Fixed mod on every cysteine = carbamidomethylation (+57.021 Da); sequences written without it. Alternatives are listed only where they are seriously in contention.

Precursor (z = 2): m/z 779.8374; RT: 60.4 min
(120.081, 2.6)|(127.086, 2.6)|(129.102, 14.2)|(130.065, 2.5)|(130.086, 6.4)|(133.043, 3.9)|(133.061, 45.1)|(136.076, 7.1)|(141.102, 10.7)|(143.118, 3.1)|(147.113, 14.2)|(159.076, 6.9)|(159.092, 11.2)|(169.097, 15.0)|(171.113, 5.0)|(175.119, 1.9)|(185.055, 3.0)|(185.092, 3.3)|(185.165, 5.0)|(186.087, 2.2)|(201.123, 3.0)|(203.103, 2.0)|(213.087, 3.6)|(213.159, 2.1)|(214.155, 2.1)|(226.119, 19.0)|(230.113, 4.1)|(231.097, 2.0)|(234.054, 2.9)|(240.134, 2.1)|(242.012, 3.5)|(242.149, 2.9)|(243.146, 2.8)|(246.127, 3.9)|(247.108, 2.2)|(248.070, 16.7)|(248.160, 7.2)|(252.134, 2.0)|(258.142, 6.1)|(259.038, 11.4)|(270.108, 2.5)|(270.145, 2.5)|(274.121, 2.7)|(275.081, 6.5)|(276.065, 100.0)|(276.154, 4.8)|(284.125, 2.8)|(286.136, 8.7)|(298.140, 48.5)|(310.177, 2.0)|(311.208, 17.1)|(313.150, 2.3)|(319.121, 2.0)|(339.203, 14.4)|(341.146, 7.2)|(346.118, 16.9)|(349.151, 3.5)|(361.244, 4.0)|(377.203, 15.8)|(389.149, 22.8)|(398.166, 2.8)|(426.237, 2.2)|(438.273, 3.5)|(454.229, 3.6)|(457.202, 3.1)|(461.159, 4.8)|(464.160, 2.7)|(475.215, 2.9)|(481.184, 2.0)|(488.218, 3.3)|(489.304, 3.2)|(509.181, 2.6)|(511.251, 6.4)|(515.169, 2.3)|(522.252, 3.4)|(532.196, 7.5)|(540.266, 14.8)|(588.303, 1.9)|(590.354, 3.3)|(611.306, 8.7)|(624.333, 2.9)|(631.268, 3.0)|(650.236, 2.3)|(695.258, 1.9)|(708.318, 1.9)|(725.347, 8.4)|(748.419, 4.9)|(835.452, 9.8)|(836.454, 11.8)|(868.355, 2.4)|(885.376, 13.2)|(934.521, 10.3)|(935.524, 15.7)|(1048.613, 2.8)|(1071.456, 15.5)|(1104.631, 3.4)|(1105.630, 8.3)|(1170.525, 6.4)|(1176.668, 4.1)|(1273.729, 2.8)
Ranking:
* DCIVWCNAYTEK 0.99
PTMs: only the fixed ones
Precursor mass error: +0.7 ppm
Matched intensity: 44%
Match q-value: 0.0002
Residues the ladder does not order: D1-C2
Ion assignments: 129.102 is y1-H2O; 130.086 is y1-NH3; 133.043 is immonium C(cam); 136.076 is immonium Y; 147.113 is y1; 159.092 is immonium W; 248.070 is a2; 258.142 is y2-H2O; 276.065 is b2; 276.154 is y2; 346.118 is internal-CNA; 349.151 is internal-NAY; 377.203 is y3; 389.149 is b3; 461.159 is internal-WCN; 488.218 is b4; 509.181 is internal-CNAY; 522.252 is y4-H2O; 532.196 is internal-WCNA; 540.266 is y4; 611.306 is y5; 708.318 is y6-NH3; 725.347 is y6; 868.355 is y7-NH3; 885.376 is y7; 1071.456 is y8; 1170.525 is y9

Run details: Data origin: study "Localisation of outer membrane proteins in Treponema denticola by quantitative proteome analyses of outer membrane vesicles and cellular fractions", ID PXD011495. Derived from Treponema denticola ATCC 35405. Sample conditions: strain: ATCC 35405. For digestion, trypsin was used. Mass spectrometer used: Q Exactive.